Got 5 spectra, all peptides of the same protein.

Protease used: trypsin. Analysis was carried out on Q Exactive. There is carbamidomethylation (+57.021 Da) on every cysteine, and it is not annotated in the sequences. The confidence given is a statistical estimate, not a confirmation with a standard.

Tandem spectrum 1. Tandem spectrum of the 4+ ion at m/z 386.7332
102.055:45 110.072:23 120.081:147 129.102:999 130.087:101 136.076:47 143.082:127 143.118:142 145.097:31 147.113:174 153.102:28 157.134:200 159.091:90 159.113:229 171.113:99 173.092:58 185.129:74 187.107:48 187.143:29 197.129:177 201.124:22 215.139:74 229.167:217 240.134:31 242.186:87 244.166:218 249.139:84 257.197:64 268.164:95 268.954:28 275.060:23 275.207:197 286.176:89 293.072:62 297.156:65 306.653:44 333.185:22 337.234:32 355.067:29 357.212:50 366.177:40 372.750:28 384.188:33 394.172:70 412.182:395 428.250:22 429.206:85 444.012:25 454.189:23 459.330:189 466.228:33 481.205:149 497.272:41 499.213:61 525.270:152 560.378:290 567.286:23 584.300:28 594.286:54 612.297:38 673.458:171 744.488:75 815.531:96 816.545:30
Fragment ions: y1 = 147.113; y2 = 275.207; y4 = 459.330; y5 = 560.378; y6 = 673.458; y6^2+ = 337.234; y7 = 744.488; y7^2+ = 372.750; y8 = 815.531; y1-18 = 129.102; y1-17 = 130.087; y2-18 = 257.197; b3-18 = 297.156; b4-18 = 412.182; b5-18 = 525.270; b6-18 = 612.297; b6-18^2+ = 306.653; a1 = 102.055; int ALT-18 = 268.164; int ALT = 286.176; int KDI = 357.212
Proposed peptides:
1) EGKDISVAALTALKK | confident

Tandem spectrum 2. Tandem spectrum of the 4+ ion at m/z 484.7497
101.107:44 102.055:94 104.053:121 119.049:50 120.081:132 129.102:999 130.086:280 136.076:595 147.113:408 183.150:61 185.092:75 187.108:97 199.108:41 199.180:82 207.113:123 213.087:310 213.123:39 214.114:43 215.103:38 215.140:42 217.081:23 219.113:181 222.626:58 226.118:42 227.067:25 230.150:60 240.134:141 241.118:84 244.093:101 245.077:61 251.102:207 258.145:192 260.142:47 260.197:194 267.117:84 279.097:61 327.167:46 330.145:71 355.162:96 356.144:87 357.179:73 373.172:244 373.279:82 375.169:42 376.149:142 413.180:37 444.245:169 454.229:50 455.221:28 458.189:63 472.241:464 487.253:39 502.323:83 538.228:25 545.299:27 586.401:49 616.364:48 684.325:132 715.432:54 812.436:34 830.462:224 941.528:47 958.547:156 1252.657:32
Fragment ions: y1 = 147.113; y2 = 260.197; y3 = 373.279; y4 = 502.323; y5 = 616.364; y6 = 715.432; y7 = 830.462; y8 = 958.547; y9^2+ = 545.299; y10 = 1252.657; b2 = 258.145; b3 = 373.172; b4 = 472.241; b6 = 684.325; y1-18 = 129.102; y1-17 = 130.086; y7-18 = 812.436; y8-17 = 941.528; b2-18 = 240.134; b2-17 = 241.118; b3-18 = 355.162; b3-17 = 356.144; b4-18 = 454.229; b4-17 = 455.221; a1 = 101.107; a2 = 230.150; a4 = 444.245; int PD-28 = 185.092; int DV-28 = 187.108; int PD = 213.087; int DV = 215.103; int ED-28 = 217.081; int ED-18 = 227.067; int NE = 244.093; int ED = 245.077; int DY-28 = 251.102; int MK = 260.142; int DY = 279.097; int NEL = 357.179; int MKD = 375.169; int PDY = 376.149; int DVNE = 458.189; int DYMK = 538.228; imm(E) = 102.055; imm(M) = 104.053; imm(Y) = 136.076
Proposed peptides:
1) KEDVPDYMKDVNELLK | confident

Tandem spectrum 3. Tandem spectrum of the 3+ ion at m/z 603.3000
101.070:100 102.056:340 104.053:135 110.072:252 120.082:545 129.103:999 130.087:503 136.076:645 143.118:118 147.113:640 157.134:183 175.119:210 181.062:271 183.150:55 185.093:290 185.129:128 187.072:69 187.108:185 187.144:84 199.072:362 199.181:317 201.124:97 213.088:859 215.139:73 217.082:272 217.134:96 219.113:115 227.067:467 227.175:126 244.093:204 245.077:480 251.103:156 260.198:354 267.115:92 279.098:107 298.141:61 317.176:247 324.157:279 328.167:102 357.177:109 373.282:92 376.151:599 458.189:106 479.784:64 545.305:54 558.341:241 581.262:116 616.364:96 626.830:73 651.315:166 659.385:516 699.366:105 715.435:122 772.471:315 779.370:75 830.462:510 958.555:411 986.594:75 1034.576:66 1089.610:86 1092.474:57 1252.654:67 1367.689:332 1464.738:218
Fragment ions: y1 = 147.113; y2 = 260.198; y3 = 373.282; y3^2+ = 187.144; y5 = 616.364; y6 = 715.435; y7 = 830.462; y8 = 958.555; y8^2+ = 479.784; y9 = 1089.610; y9^2+ = 545.305; y10 = 1252.654; y10^2+ = 626.830; y11 = 1367.689; y12 = 1464.738; b2 = 245.077; y1-18 = 129.103; y1-17 = 130.087; b2-18 = 227.067; a1 = 102.056; a2 = 217.082; int NEL = 357.177; int PDY = 376.151; int DVNE = 458.189; imm(M) = 104.053; imm(Y) = 136.076
Proposed peptides:
1) EDVPDYMKDVNELLK | confident

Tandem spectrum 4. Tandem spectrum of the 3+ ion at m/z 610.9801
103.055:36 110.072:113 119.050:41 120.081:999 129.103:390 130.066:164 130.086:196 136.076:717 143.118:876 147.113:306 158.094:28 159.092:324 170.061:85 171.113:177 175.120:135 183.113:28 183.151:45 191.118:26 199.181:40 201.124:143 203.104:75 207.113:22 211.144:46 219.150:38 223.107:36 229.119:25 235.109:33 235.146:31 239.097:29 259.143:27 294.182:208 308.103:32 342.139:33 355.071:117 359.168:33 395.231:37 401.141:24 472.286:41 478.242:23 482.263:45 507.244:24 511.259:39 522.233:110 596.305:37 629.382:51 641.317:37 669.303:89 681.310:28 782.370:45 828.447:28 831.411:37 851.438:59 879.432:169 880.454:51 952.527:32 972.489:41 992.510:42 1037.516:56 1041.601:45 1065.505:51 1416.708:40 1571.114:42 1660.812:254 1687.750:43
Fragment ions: y1 = 147.113; y2 = 294.182; y3 = 395.231; y4 = 482.263; y5 = 596.305; y13 = 1660.812; y14^2+ = 880.454; b2 = 171.113; y1-18 = 129.103; y1-17 = 130.086; a2 = 143.118; int PL-28 = 183.151; int PL = 211.144; int SDR = 359.168; int YSDR = 522.233; imm(F) = 120.081; imm(Y) = 136.076; imm(W) = 159.092
Proposed peptides:
1) AVYSDRFPLWNSTFK | confident

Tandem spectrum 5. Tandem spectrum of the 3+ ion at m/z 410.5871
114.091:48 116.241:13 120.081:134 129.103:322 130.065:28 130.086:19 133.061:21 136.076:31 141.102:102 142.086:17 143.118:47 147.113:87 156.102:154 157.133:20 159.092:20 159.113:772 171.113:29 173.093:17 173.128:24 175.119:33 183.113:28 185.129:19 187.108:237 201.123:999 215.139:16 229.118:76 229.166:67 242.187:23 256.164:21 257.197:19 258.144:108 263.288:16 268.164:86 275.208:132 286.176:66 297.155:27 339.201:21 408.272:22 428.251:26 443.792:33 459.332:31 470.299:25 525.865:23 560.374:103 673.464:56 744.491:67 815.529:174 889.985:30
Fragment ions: y1 = 147.113; y2 = 275.208; y4 = 459.332; y5 = 560.374; y6 = 673.464; y7 = 744.491; y8 = 815.529; y8^2+ = 408.272; b2 = 229.118; y1-18 = 129.103; y1-17 = 130.086; y2-18 = 257.197; a2 = 201.123; int AAL = 256.164; int SVA = 258.144; int ALT-18 = 268.164; int ALT = 286.176
Proposed peptides:
1) DISVAALTALKK | confident

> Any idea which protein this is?
glycerophosphodiester phosphodiesterase (glpQ, A0A0B7GSJ1, Treponema phagedenis).

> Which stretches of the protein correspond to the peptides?
AVYSDRFPLWNSTFK (125-139), EGKDISVAALTALKK (176-190), DISVAALTALKK (179-190), KEDVPDYMKDVNELLK (313-328), EDVPDYMKDVNELLK (314-328).

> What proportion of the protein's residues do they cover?
46 of 357 residues covered (13%).